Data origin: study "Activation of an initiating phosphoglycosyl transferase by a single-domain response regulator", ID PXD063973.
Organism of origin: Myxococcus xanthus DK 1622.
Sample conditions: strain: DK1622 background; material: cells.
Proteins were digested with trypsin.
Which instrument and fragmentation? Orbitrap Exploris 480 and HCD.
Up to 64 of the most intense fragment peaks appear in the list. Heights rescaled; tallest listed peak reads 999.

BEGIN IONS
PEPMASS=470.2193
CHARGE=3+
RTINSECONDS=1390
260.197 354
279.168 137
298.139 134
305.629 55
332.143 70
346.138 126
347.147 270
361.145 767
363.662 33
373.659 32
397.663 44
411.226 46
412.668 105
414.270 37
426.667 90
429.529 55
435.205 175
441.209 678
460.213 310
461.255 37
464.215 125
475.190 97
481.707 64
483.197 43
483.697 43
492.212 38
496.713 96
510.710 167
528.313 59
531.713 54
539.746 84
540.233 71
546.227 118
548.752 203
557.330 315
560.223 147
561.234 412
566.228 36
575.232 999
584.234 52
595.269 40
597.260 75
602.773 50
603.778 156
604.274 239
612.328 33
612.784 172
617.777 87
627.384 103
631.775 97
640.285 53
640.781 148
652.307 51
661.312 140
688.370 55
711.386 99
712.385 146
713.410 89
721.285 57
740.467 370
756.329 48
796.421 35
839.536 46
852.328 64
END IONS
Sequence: SPQLAGEMPAELK with a calcium ion in place of two protons (+37.947 Da); the site is not settled (strong, 90%)
Protein match: Phosphoribosyl transferase domain protein (MXAN_1075, Q1DDD8)
Residues: 154-166
Organism: Myxococcus xanthus
Fragment ions: y12+++ (441.209), y2+ (260.197), y5+ (557.330), y11-NH3++ (604.274), y10++ (548.752), y11++ (612.784), y11-H2O++ (603.778), y12++ (661.312), y5++ (279.168), int PAE (298.139), prec-H2O+++ (464.215), y10-H2O++ (539.746), b8+ (852.328), b7+ (721.285), y6+ (688.370), y12-H2O++ (652.307), int PAEL (411.226), y9-NH3++ (483.697), y9++ (492.212)